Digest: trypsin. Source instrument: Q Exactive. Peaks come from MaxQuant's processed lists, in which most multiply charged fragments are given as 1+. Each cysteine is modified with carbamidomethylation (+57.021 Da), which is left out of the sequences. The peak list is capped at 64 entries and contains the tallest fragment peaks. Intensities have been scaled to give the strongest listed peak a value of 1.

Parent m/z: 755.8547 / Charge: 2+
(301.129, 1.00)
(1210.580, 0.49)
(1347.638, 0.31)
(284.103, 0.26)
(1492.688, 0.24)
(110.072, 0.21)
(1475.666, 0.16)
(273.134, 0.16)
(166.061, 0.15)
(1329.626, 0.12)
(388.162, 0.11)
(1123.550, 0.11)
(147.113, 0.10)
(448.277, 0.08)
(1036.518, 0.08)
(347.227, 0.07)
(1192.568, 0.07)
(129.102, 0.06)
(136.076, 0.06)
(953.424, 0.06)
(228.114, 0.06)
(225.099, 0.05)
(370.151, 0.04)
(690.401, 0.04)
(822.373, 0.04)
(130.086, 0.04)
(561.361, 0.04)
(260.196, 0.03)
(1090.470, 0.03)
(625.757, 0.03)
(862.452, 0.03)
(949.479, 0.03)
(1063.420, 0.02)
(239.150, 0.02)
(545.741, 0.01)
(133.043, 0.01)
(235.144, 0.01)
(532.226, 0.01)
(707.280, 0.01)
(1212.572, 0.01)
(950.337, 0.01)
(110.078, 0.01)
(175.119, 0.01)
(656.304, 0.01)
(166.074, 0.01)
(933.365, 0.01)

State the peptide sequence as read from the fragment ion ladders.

Precursor m/z 755.8547, charge 2+, neutral mass 1509.695 Da.

y series, C-terminal end first, starting from the mass of water plus a proton (19.018):
y1 147.113: +128.095 = K
y2 260.196: +113.083 = L/I
y3 347.227: +87.031 = S
y4 448.277: +101.050 = T
y5 561.361: +113.084 = L/I
y6 690.401: +129.040 = E
y8 862.452: +172.051 = a gap consistent with D + G
y9 949.479: +87.027 = S
y10 1036.518: +87.039 = S
y11 1123.550: +87.032 = S
y12 1210.580: +87.030 = S
y13 1347.638: +137.058 = H
From the end of the y ladder to the whole peptide (MH+): 163.06 = Y

b-ion series, N-terminus onward, starting at 1.007 (a proton):
b2 301.129: +300.122 = a gap consistent with H + Y, or N + W
b3 388.162: +87.033 = S
b? 950.337: +562.175 = an unread stretch
b? 1063.420: +113.083 = L/I

That gives YHSSSS{172.051}ELTSLK; these steps do not settle the rest. Mass does not tell L from I, so L stands for either.

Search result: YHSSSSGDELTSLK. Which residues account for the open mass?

GD accounts for the 172.051 gap (calc. 172.048).
The peptide's calculated mass is 1509.695 Da.

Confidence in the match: confident
Assignments: y1 +K at 147.113, y2 +L at 260.196, y3 +S at 347.227, y4 +T at 448.277, y5 +L at 561.361, y6 +E at 690.401, y8 +GD at 862.452, y9 +S at 949.479, y10 +S at 1036.518, y11 +S at 1123.550, y12 +S at 1210.580, y13 +H at 1347.638, b2 +YH at 301.129, b3 +S at 388.162, b9 at 950.337, b10 +L at 1063.420, b10(2+) at 532.226, y1-H2O at 129.102, y1-NH3 at 130.086, y12-H2O at 1192.568, y13-H2O at 1329.626, b3-H2O at 370.151, a2 at 273.134, HS internal at 225.099, immonium H at 110.072, immonium Y at 136.076